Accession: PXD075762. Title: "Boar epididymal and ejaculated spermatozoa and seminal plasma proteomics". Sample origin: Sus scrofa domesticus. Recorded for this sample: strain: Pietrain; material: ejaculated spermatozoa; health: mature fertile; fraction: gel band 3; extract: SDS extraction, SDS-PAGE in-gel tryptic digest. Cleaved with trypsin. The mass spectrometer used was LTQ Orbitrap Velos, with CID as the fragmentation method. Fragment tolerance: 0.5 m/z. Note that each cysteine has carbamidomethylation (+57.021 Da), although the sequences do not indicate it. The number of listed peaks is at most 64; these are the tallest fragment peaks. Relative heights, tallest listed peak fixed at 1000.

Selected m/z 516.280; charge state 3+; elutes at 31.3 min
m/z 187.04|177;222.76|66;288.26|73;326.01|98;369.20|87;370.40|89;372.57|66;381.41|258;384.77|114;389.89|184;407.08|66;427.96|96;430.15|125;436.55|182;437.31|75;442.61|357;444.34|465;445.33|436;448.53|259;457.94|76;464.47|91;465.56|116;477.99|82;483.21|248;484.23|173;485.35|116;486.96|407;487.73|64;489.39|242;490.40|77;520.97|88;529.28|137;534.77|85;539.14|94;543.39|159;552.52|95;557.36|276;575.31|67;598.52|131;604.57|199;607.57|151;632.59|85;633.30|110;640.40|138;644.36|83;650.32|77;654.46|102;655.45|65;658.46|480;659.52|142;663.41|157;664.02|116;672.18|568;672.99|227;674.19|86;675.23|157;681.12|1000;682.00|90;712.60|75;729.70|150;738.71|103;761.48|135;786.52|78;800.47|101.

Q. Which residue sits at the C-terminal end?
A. Lysine, K.

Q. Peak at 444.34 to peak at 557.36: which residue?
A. For a gap of 113.02, the match is leucine or isoleucine (L/I), with residue mass 113.08.

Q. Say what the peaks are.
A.
444.34  y4
557.36  y5
658.46  y6
786.52  y7
457.94  y8++
607.57  y11++
681.12  y12++
738.71  y13++
187.04  b2
633.30  b6
761.48  b7
381.41  b7++
552.52  b10++
640.40  y6-H2O
486.96  b9-H2O++ or y13-H2O+++
543.39  y10++ or b10-H2O++
659.52  y6 M+1

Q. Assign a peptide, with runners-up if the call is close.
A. ADFKGNQQTLPISK (99%)

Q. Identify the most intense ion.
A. The ion y12++ gives the peak at m/z 681.12; it corresponds to the last 12 residues (FKGNQQTLPISK), charge 2+.

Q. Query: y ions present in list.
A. y4, y5, y6, y7, y8, y11, y12 and y13.

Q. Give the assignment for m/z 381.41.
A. Identity of m/z 381.41: b7++ - the first 7 residues (ADFKGNQ), charge 2+.

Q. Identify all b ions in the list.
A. b2, b6, b7 and b10.